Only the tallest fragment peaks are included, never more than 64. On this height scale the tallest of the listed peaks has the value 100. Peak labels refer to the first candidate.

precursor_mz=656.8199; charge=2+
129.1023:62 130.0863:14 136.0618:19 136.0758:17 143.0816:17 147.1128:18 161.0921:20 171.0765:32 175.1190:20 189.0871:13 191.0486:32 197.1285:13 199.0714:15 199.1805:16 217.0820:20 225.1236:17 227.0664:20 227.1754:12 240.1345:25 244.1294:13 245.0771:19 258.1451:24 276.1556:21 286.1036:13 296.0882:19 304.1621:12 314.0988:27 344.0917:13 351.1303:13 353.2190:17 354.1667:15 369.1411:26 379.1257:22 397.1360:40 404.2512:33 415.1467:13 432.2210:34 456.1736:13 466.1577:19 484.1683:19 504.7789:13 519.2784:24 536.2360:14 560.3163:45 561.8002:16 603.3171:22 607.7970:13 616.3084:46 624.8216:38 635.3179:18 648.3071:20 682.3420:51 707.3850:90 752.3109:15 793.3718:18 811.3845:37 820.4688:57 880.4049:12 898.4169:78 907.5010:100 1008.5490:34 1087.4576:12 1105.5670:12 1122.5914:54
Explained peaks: 175.12 is y1 +R, 304.16 is y2 +E, 432.22 is y3 +Q, 560.32 is y4 +K, 707.39 is y5 +F, 820.47 is y6 +L, 907.50 is y7 +S, 1008.55 is y8 +T, 504.78 is y8 2+, 1122.59 is y9 +N, 561.80 is y9 2+, 1105.57 is y9-NH3
Proposed sequence: [+42.0106]-M[+15.9949]NTSLFKQER via the M+1 peak - 90%
Mods: acetylation on the N-terminus and oxidation on M1 | Molecular formula: C55H90N16O19S | Calculated monoisotopic mass: 1310.6289 Da | Share of listed intensity explained: 29% | Stretches of unproven order: none

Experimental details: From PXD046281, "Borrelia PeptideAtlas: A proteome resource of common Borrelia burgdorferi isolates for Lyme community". The sample derives from Borreliella burgdorferi. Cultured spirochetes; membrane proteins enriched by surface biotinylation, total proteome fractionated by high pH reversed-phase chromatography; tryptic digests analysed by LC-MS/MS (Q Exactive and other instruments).